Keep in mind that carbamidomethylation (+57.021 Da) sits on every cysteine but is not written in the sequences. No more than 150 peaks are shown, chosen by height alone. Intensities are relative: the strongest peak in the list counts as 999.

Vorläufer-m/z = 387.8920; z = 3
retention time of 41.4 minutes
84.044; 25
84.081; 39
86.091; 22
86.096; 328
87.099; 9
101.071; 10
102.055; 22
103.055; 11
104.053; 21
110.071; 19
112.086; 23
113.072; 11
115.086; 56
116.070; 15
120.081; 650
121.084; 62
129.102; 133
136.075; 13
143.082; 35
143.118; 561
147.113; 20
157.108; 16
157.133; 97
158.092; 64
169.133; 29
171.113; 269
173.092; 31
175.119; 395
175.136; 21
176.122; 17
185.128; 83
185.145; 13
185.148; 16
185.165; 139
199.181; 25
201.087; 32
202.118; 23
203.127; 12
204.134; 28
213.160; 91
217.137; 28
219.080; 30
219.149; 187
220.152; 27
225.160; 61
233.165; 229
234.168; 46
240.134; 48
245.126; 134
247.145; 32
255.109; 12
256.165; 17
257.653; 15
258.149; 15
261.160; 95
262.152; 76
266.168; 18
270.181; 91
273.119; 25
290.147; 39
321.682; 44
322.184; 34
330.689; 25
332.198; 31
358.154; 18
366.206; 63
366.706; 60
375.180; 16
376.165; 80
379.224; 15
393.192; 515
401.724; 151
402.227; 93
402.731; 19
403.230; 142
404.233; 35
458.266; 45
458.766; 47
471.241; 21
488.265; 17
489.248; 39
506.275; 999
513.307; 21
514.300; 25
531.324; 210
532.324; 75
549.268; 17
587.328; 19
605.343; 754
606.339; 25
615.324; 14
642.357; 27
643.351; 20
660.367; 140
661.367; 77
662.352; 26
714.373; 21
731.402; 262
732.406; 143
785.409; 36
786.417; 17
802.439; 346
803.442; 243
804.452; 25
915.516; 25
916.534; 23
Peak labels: 84.044 = imm. E-H2O, 84.081 = imm. K-NH3, 86.096 = imm. L/I, 87.099 = imm. L/I 13C, 102.055 = imm. E, 112.086 = imm. R-NH3, 120.081 = imm. F, 121.084 = imm. F 13C, 157.108 = y1-H2O, 158.092 = y1-NH3, 175.119 = y1, 176.122 = y1 13C, 202.118 = y3^2+, 219.149 = a2, 220.152 = a2 13C, 247.145 = b2, 256.165 = int. LAA, 257.653 = y4-NH3^2+, 266.168 = y4^2+, 273.119 = y2-NH3, 290.147 = y2, 321.682 = y5-H2O^2+, 322.184 = y5-H2O^2+ 13C, 330.689 = y5^2+, 332.198 = int. FLA, 366.206 = y6^2+, 366.706 = y6^2+ 13C, 401.724 = y7^2+, 402.227 = y7^2+ 13C, 402.731 = y7^2+ 13C2, 403.230 = y3, 404.233 = y3 13C, 458.266 = y8^2+, 458.766 = y8^2+ 13C, 513.307 = y4-H2O, 514.300 = y4-NH3, 531.324 = y4, 532.324 = y4 13C, 642.357 = y5-H2O, 660.367 = y5, 661.367 = y5 13C, 714.373 = y6-NH3, 731.402 = y6, 732.406 = y6 13C, 785.409 = y7-NH3, 786.417 = y7-NH3 13C, 802.439 = y7, 803.442 = y7 13C, 804.452 = y7 13C2, 915.516 = y8
Suggested sequence: VFLAAEKLDR
Confidence: 0.99
PTMs: none
Chemical formula: C53H88N14O15
Precursor mass error: -1.0 ppm
Explained intensity: 46%
Bond coverage: 8 of 9
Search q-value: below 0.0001
Protein match: Uncharacterized protein (TGME49_314080, A0A125YNQ9)
Location: 153-162
Organism: Toxoplasma gondii

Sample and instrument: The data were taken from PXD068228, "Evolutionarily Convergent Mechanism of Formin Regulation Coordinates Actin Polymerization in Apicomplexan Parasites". organism=Toxoplasma gondii ME49. Sample conditions: strain: ME49; extract: in-gel tryptic digest. The sample was digested using trypsin. Data were collected on Orbitrap Eclipse.